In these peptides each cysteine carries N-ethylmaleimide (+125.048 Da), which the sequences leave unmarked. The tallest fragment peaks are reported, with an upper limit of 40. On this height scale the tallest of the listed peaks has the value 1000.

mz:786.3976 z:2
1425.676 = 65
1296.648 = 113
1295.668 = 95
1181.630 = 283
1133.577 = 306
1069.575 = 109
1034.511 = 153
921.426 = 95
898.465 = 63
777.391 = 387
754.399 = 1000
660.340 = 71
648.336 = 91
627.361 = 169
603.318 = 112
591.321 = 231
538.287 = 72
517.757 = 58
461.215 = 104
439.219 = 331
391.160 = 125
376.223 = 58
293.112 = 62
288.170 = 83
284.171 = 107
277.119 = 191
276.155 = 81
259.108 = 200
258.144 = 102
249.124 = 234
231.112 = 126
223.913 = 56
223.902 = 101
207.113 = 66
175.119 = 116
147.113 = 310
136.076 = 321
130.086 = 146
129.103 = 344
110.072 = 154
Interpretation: RFQVM[+15.9949]NEIVYEK
Chance of being right: 0.90
Elemental formula: C70H110N18O21S
Bond coverage: 5 of 11
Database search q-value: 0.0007
Protein: U5 small nuclear ribonucleoprotein 200 kDa helicase (Brr2, Q9VUV9)
Position in protein: 700-711
Protein's organism: Drosophila melanogaster
Observed mass: 1570.781 Da
Order not fixed by the main ion series: R1-E7
Assignments: 129.103 = y1-H2O; 130.086 = y1-NH3; 136.076 = imm. Y; 147.113 = y1; 258.144 = y2-H2O; 276.155 = y2; 376.223 = int(IVY); 439.219 = y3; 461.215 = b7 2+; 517.757 = b8 2+; 538.287 = y4; 754.399 = parent-CH4SO 2+; 777.391 = parent-H2O 2+; 921.426 = b7; 1034.511 = b8; 1069.575 = b9-CH4SO; 1133.577 = b9; 1296.648 = b10; 1425.676 = b11

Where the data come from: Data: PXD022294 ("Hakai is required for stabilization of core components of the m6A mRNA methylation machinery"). Sample from Drosophila melanogaster. Experimental condition: strain: S2R+; material: cells; genotype: control knockdown (lacZ dsRNA). Digest: trypsin. Peptides were fragmented with HCD and the spectra were recorded on Q Exactive Plus.